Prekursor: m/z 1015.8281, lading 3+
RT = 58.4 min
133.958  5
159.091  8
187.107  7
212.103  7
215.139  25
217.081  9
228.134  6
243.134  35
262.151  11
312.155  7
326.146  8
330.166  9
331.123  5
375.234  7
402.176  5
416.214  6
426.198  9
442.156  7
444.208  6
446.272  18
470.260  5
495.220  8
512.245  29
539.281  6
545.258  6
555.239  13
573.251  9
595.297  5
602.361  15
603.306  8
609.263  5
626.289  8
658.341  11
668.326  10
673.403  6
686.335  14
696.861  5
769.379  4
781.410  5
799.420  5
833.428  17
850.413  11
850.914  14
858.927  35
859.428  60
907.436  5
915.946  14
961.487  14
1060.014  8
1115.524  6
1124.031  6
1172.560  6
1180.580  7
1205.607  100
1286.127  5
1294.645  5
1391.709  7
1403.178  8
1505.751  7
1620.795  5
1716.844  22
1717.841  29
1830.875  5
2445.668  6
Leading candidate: IESEGGLIETWNPNNK(cm)PFQC(cam)AGVALSR
Confidence: 75%
Other contenders: something else (confidence 25%)
Assignments: Imm-W = 159.091; int. NP = 212.103; a2 = 215.139; int. ES = 217.081; int. GGL = 228.134; b2 = 243.134; y2 = 262.151; b3-H2O = 312.155; int. NPN = 326.146; b3 = 330.166; int. SEGG = 331.123; y3 = 375.234; int. TWN = 402.176; y4 = 446.272; int. PNNK(cm) = 512.245; a6 = 545.258; b6-H2O = 555.239; b6 = 573.251; y6 = 602.361; y11^2+ = 603.306; a7 = 658.341; b7-H2O = 668.326; y7 = 673.403; b7 = 686.335; b8-H2O = 781.410; b8 = 799.420; y8 = 833.428; y15-NH3^2+ = 850.413; y15-NH3^2+ iso1 = 850.914; y15^2+ = 858.927; y15^2+ iso1 = 859.428; y16-NH3^2+ = 907.436; y16^2+ = 915.946; y9 = 961.487; y19-NH3^2+ = 1115.524; y19^2+ = 1124.031; y20^2+ = 1180.580; y11 = 1205.607; y12 = 1391.709; y13 = 1505.751; y15 = 1716.844; y15 iso1 = 1717.841; y16 = 1830.875

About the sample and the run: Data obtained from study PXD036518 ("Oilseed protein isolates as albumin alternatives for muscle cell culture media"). Proteins were digested with trypsin. Fragmentation by HCD; spectra measured on Orbitrap Exploris 480.